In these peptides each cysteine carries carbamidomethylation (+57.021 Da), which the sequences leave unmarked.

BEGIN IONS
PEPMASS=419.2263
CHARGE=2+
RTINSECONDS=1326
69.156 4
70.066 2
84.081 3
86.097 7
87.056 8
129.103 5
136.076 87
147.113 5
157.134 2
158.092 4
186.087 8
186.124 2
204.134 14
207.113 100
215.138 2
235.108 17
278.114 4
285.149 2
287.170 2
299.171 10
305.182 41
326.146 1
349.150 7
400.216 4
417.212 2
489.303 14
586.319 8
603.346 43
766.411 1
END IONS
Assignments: {"a2": 207.11, "Y immonium": 136.08, "y6": 603.35, "y3": 305.18, "b2": 235.11, "y5": 489.30, "y2": 204.13, "internal-NAI": 299.17, "N immonium": 87.06, "internal-NA": 186.09, "y6-NH3": 586.32, "L/I immonium": 86.10, "b3": 349.15, "y1": 147.11, "y1-H2O": 129.10, "internal-YN": 278.11, "internal-NAIT": 400.22, "internal-NA-CO": 158.09, "K-NH3 immonium": 84.08, "y3-H2O": 287.17, "y2-H2O": 186.12, "internal-IT": 215.14, "y7": 766.41}
Candidates, best first:
- AYNAITGK (prob. 99%)
Modifications: none
Elemental formula: C37H60N10O12
Theoretical neutral mass: 836.4392 Da
Precursor error: -1.4 ppm
Intensity explained: 97%
Bond coverage: 6 of 7

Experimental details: This sample is of Methylocystis hydrogenophila origin. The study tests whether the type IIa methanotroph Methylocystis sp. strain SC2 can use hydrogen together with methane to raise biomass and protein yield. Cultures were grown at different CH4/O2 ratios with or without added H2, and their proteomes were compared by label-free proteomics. Experimental condition: strain: SC2; material: cells. The peptides result from digestion with trypsin. Measurements were performed with Q Exactive as the instrument.